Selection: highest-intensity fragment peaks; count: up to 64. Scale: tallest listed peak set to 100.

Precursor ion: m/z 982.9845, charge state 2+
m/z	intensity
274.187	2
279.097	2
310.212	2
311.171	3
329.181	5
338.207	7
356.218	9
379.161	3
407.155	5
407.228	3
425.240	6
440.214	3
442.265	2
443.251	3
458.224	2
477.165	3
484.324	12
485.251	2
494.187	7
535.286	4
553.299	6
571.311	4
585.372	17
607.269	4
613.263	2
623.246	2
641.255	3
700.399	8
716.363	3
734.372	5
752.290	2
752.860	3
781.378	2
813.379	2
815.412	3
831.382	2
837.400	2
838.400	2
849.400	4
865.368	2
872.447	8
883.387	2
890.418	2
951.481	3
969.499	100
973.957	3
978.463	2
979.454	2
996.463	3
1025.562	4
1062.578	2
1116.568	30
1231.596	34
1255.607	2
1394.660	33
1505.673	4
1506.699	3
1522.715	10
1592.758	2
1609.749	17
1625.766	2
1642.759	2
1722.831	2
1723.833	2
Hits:
1. ELLSQYDFPGDDTPVIR (very strong, 99%)
Error: +0.9 ppm | Bond coverage: 11 of 16 | Stretches of unproven order: E1-L2, G10-D11, P14-R17
Peak labels: 279.097 = internal YD | 310.212 = internal PVI | 311.171 = internal LSQ-H2O | 329.181 = internal LSQ | 338.207 = b3-H2O | 356.218 = b3 | 379.161 = internal SQY | 407.155 = internal QYD | 425.240 = b4-H2O | 442.265 = internal LLSQ | 443.251 = b4 | 484.324 = y4 | 485.251 = y9(2+) | 494.187 = internal SQYD | 553.299 = b5-H2O | 571.311 = b5 | 585.372 = y5 | 700.399 = y6 | 716.363 = b6-H2O | 734.372 = b6 | 752.860 = y13-H2O(2+) | 831.382 = b7-H2O | 849.400 = b7 | 872.447 = y8 | 951.481 = y9-H2O | 969.499 = y9 | 978.463 = b8-H2O | 996.463 = b8 | 1116.568 = y10 | 1231.596 = y11 | 1394.660 = y12 | 1522.715 = y13 | 1609.749 = y14 | 1722.831 = y15 | 1723.833 = y15 iso1

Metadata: Digest: trypsin. The fragmentation method was HCD, and the measurements were made on Orbitrap Exploris 480.